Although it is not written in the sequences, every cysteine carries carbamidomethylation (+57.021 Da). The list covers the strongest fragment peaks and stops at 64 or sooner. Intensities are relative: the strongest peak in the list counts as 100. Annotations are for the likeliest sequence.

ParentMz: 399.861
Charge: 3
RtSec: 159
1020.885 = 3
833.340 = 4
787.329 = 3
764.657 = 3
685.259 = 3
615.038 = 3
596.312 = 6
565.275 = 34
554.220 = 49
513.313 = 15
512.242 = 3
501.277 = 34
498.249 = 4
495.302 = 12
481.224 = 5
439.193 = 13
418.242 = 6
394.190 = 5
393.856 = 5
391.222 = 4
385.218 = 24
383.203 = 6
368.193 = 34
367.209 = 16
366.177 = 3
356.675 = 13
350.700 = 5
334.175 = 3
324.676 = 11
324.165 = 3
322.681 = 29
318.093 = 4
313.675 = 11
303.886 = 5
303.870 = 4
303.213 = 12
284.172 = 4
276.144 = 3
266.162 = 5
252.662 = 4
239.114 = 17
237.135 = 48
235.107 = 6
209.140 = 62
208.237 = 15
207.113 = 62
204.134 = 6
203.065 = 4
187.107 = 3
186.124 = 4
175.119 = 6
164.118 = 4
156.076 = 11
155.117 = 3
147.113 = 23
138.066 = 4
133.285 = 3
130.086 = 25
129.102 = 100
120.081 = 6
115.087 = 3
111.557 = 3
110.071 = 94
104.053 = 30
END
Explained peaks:
| m/z | ion |
|---|---|
| 147.113 | y1 |
| 284.172 | y2 |
| 385.218 | y3 |
| 513.313 | y4 |
| 322.681 | y5²⁺ |
| 481.224 | y8²⁺ |
| 237.135 | b2 |
| 324.165 | b3 |
| 439.193 | b4 |
| 554.220 | b5 |
| 685.259 | b6 |
| 129.102 | y1-H2O |
| 130.086 | y1-NH3 |
| 266.162 | y2-H2O |
| 367.209 | y3-H2O |
| 368.193 | y3-NH3 |
| 495.302 | y4-H2O |
| 313.675 | y5-H2O²⁺ |
| 209.140 | a2 |
| 393.856 | precursor-H2O³⁺ |
| 187.107 | int(VS) |
| 203.065 | int(SD) |
| 239.114 | int(TH) |
| 318.093 | int(SDD) |
| 498.249 | int(MKTH) |
| 104.053 | Imm-M |
| 110.071 | Imm-H |
| 394.190 | precursor-H2O³⁺ iso1 |
Putative peptide: HVSDDMKTHK
Conf.: 99%
Mods: none; Molecular formula: C49H80N16O17S; Calculated monoisotopic mass: 1196.5608 Da; Bonds covered: 8 of 9; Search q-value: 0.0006

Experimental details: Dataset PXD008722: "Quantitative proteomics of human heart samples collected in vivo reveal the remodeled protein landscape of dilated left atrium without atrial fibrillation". This one is from Homo sapiens. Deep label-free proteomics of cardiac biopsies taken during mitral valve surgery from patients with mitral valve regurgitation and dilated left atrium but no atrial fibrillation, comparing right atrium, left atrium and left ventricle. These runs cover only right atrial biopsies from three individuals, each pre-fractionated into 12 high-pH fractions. Tissue homogenized, TCA precipitated, reduced/alkylated, Lys-C/trypsin in-solution digest, C18 SepPak desalting, high-pH reversed-phase prefractionation into 12 fractions; nano-LC C18 1 h gradient, Q Exactive HF, positive ESI, data-dependent Top12 HCD. The sample was digested using trypsin. Ion dissociation was performed by HCD.